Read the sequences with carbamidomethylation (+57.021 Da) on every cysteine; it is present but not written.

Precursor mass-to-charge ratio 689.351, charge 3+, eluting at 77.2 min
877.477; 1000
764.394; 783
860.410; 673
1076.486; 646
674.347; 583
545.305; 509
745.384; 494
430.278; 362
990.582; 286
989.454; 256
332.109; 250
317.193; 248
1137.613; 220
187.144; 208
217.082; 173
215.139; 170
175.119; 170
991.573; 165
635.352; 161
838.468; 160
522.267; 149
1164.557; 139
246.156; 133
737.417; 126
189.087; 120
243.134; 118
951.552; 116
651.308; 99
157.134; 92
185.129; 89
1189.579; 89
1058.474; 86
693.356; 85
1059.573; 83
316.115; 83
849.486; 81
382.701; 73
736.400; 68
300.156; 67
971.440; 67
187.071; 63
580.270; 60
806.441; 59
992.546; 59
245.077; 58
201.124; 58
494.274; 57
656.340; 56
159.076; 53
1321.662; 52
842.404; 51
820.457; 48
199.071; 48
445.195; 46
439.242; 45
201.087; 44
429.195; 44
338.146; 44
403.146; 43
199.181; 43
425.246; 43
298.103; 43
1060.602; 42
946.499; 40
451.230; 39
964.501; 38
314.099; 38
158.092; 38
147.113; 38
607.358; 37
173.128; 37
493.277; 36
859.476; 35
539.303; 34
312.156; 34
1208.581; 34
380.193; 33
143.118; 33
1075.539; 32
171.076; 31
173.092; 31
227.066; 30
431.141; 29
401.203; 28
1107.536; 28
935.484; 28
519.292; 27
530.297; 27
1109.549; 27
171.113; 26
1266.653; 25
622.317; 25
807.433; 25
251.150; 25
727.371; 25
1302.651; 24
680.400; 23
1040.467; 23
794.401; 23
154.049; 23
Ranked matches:
1) IAAEHLEIISEDAEDLAAR (very high)
PTMs: none
Formula: C88H144N24O33
Calculated monoisotopic mass: 2065.0328 Da
Explained intensity: 77%
Bonds covered: 15 of 18
Protein: Histidinol dehydrogenase (hisD, A0ABX6ELJ6)
Location: 324-342
Order taken from the database: I1-A2, A3-H5
Peak assignments: 877.48 b8 | 764.39 b7 | 860.41 y8 | 1076.49 y10 | 674.35 y6 | 545.31 y5 | 745.38 y7 | 430.28 y4 | 989.45 y9 | 332.11 internal SED | 317.19 y3 | 217.08 internal SE | 215.14 internal LE-CO | 175.12 y1 | 635.35 b6 | 522.27 b5 | 246.16 y2 | 189.09 internal SE-CO | 243.13 internal LE | 157.13 a2 | 185.13 b2 | 1189.58 y11 | 1058.47 y10-H2O | 316.12 internal EDA | 849.49 a8 | 382.70 b7++ | 736.40 a7 | 300.16 internal DLA | 971.44 y9-H2O | 187.07 internal DA | 245.08 internal ED | 201.12 internal IS | 494.27 a5 | 656.34 y6-H2O | 159.08 internal DA-CO | 1321.66 b12 | 842.40 y8-H2O | 199.07 internal SE-H2O | 445.20 internal ISED | 439.24 b8++ | 201.09 internal AE | 429.20 internal AEDL | 338.15 internal AEH | 403.15 internal SEDA | 298.10 internal EDA-H2O | 451.23 internal AEHL | 314.10 internal SED-H2O | 158.09 y1-NH3 | 607.36 a6 | 173.13 internal IS-CO | 493.28 internal HLEI | 859.48 b8-H2O | 539.30 b10++ | 380.19 internal EHL | 173.09 internal AE-CO | 227.07 internal ED-H2O | 431.14 internal DAED | 530.30 b10-H2O++ | 251.15 internal HL | 727.37 y7-H2O | 1302.65 y12

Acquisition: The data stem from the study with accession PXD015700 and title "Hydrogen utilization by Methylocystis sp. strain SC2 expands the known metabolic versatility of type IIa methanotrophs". The sample was prepared from Methylocystis hydrogenophila. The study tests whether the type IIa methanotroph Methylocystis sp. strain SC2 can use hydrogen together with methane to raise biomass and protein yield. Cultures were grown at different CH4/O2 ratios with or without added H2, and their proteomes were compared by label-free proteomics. Recorded for this sample: strain: SC2; material: cells. Digestion protease: trypsin. Data acquired on Q Exactive.